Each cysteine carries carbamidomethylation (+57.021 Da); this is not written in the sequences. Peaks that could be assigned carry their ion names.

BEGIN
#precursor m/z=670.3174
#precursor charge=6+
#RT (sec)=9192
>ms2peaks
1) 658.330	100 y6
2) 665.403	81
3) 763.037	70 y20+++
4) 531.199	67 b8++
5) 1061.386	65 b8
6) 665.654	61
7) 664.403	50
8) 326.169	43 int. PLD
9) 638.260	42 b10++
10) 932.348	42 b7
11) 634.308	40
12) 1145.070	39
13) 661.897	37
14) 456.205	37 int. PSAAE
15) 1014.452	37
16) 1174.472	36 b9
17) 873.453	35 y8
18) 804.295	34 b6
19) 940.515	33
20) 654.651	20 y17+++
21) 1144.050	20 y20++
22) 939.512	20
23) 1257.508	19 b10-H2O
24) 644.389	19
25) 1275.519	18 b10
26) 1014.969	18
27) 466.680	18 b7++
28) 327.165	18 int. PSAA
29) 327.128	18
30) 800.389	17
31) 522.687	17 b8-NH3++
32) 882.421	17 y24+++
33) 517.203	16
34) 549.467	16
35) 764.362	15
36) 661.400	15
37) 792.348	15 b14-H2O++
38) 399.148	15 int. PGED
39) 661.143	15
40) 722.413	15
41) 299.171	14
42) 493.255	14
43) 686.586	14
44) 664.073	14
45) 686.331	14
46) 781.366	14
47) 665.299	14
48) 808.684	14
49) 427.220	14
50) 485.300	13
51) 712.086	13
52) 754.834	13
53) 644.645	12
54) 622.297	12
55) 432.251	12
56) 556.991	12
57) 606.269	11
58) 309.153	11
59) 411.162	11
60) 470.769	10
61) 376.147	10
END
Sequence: M[+15.9949]EFHDQQELTPSAAEPLDTKEEESEKQSKPGEDLK, probability 90%
Mods: oxidation on M1; Monoisotopic mass: 4015.8481 Da; Precursor mass error: +3.2 ppm; Bond coverage: 10 of 34; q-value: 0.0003

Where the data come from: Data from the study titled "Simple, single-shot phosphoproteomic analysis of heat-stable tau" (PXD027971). Species listed for the study: Macaca mulatta and Rattus norvegicus. The sample: material: dorsolateral prefrontal cortex; time: 15.5 years of age; age group: young; extract: heat-stable fraction, TiO2 phosphopeptide enrichment. Peptides were produced with trypsin as the protease. MS used: Q Exactive.